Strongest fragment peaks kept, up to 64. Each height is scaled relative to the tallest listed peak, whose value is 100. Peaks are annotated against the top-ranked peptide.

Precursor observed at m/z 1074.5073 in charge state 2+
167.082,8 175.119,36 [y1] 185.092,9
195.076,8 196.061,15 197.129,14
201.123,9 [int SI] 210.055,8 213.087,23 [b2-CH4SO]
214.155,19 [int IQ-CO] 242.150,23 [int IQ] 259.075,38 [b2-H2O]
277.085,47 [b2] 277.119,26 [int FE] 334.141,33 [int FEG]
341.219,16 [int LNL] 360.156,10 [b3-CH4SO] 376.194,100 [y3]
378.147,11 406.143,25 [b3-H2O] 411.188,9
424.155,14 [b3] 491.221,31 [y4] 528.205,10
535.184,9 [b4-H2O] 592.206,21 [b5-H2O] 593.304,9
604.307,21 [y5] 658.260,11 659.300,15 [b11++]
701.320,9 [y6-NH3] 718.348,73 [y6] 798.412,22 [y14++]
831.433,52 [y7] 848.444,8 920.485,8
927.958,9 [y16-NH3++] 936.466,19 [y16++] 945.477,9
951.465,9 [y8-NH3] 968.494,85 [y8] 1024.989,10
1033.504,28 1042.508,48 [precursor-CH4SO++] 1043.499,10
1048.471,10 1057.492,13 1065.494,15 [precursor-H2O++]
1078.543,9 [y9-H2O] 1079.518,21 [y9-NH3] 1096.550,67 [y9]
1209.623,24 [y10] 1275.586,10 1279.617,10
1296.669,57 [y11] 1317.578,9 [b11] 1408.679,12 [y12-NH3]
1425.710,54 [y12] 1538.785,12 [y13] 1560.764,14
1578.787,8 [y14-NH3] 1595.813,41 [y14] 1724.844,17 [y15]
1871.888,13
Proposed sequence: EM[+15.9949]FEGLESIQHLNLDSNR [confident]
Elemental formula: C90H142N26O33S
Error: +2.2 ppm
Matched intensity: 82%
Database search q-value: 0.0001
Species: Caenorhabditis elegans
Order taken from the database: E1-M2, S16-N17

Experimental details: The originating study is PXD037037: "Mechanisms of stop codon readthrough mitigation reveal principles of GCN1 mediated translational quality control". The study's record names Caenorhabditis elegans and Homo sapiens. Proteins were cut into peptides with trypsin. The measurements used Q Exactive HF as the mass spectrometer and HCD for fragmentation.